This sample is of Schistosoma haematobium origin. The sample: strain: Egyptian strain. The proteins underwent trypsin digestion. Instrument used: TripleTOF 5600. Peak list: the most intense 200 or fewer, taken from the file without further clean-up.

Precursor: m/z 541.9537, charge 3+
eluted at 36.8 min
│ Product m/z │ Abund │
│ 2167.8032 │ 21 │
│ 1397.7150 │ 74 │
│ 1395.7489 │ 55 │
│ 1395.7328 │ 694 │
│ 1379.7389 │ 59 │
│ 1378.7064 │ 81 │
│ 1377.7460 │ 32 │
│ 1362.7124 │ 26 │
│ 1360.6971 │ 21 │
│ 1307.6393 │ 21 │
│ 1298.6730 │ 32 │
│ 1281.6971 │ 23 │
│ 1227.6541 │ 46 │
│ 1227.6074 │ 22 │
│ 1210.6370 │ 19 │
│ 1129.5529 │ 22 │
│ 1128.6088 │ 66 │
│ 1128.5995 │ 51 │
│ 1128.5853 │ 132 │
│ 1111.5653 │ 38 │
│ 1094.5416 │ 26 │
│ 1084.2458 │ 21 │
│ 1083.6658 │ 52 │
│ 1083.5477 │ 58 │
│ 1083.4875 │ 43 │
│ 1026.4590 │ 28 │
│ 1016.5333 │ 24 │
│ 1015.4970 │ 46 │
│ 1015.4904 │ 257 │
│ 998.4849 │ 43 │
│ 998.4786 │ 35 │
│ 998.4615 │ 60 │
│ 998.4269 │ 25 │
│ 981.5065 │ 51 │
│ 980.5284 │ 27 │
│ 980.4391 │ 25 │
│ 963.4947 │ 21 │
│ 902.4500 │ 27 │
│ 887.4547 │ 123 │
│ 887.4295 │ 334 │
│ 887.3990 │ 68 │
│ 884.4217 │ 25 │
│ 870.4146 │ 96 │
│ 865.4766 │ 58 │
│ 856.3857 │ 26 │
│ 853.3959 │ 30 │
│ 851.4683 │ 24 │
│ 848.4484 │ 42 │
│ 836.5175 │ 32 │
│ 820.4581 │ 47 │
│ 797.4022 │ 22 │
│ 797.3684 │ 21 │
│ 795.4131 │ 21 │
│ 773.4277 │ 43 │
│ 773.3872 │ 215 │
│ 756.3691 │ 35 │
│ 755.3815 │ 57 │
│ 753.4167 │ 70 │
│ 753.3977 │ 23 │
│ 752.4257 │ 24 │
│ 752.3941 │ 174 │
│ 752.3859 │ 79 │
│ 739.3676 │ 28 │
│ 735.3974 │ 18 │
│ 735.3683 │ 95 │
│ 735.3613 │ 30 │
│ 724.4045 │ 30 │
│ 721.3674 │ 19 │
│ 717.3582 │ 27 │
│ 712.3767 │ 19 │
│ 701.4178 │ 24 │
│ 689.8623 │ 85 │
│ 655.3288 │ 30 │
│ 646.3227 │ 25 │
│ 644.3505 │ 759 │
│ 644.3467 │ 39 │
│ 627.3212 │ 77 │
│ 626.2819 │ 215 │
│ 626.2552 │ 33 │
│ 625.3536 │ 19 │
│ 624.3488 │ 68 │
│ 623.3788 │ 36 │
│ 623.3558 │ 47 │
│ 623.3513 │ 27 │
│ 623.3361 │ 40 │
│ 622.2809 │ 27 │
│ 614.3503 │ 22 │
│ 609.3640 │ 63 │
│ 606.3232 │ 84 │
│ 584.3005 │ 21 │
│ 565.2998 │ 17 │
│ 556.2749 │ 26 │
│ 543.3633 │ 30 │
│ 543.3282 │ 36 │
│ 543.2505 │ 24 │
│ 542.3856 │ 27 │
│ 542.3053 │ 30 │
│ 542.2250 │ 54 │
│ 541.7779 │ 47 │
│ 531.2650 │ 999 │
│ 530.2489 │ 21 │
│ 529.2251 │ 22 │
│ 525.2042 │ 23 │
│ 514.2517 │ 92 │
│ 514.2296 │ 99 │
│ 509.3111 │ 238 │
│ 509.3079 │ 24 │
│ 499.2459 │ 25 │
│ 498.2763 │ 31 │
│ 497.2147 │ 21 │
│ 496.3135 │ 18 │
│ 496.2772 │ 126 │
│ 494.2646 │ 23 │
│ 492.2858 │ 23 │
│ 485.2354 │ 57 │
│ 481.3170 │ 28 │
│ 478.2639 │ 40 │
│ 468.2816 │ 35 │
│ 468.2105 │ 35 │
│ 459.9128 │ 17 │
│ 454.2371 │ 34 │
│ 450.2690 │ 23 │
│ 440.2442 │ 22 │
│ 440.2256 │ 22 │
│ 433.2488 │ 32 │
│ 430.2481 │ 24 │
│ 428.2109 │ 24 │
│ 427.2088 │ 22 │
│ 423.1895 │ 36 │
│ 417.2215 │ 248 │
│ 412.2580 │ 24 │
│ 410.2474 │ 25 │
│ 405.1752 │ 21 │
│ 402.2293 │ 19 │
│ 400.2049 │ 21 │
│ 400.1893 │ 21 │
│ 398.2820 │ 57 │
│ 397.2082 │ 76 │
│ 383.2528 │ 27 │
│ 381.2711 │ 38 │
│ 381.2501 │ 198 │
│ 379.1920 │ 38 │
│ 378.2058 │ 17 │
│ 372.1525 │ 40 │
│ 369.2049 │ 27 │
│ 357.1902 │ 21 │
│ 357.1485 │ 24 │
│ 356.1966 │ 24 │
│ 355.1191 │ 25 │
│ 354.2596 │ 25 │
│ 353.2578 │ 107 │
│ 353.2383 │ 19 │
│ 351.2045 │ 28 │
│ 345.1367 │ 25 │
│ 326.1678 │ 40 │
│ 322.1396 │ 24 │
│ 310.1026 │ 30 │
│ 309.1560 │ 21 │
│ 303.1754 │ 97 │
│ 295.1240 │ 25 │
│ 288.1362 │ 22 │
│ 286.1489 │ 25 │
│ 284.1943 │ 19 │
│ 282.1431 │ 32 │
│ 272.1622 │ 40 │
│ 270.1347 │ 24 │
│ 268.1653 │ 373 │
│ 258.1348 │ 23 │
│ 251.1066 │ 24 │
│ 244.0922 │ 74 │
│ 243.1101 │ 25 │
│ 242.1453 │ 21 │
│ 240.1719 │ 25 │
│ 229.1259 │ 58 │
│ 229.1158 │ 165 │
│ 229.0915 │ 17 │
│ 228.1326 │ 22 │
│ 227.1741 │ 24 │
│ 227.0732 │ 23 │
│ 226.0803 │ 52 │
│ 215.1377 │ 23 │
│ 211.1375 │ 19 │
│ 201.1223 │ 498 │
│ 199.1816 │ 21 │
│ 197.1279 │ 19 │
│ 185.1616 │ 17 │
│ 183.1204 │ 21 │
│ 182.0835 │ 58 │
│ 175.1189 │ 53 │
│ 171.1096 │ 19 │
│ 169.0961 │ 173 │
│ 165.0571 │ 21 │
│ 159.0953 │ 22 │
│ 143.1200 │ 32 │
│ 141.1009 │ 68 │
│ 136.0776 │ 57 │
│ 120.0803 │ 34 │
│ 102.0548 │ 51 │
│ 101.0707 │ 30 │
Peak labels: 101.0707 (imm(Q)), 102.0548 (imm(E)), 141.1009 (internal PA-28), 169.0961 (internal PA), 175.1189 (y(1)), 201.1223 (a(2)), 226.0803 (internal NE-18), 228.1326 (internal LN), 229.0915 (internal NN), 229.1158 (b(2)), 243.1101 (internal QN), 244.0922 (internal NE), 268.1653 (internal PAV), 284.1943 (internal AVI), 286.1489 (y(2)-17), 303.1754 (y(2)), 326.1678 (b(3)), 357.1485 (internal NNQ), 372.1525 (internal QNE), 379.1920 (b(4)-18), 381.2501 (internal LPAV), 397.2082 (b(4)), 400.1893 (y(3)-17), 412.2580 (internal AVIQ), 417.2215 (y(3)), 468.2816 (a(5)), 478.2639 (b(5)-18), 485.2354 (internal IQNE), 496.2772 (b(5)), 499.2459 (y(8)-18(2+)), 509.3079 (internal PAVIQ), 514.2296 (y(4)-17), 531.2650 (y(4)), 556.2749 (y(9)-17(2+)), 609.3640 (b(6)), 623.3513 (internal PAVIQN), 627.3212 (y(5)-17), 644.3467 (y(5)), 689.8623 (y(12)-17(2+)), 755.3815 (y(6)-18), 756.3691 (y(6)-17), 773.3872 (y(6)), 851.4683 (b(8)), 870.4146 (y(7)-17), 887.4295 (y(7)), 963.4947 (b(9)-17), 998.4615 (y(8)-17), 1015.4904 (y(8)), 1111.5653 (y(9)-17), 1128.5853 (y(9)), 1210.6370 (y(10)-17), 1227.6541 (y(10)), 1298.6730 (y(11)), 1377.7460 (y(12)-18), 1378.7064 (y(12)-17), 1395.7328 (y(12))
Peptide candidates:
* DLPAVIQNELNNQR [0.99]
PTMs: none | Formula: C68H114N22O24 | Calculated mass: 1622.8376 Da | Precursor mass error: +1.0 ppm | Intensity explained: 51% | Backbone bonds with an ion: 12 of 13 | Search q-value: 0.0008 | Protein: phosphoenolpyruvate carboxykinase (GTP) (PCK1, A0A095BVS7) | Protein positions: 606-619 | Species: Schistosoma haematobium | Precursor neutral mass: 1622.839 Da | Order not fixed by the main ion series: D1-L2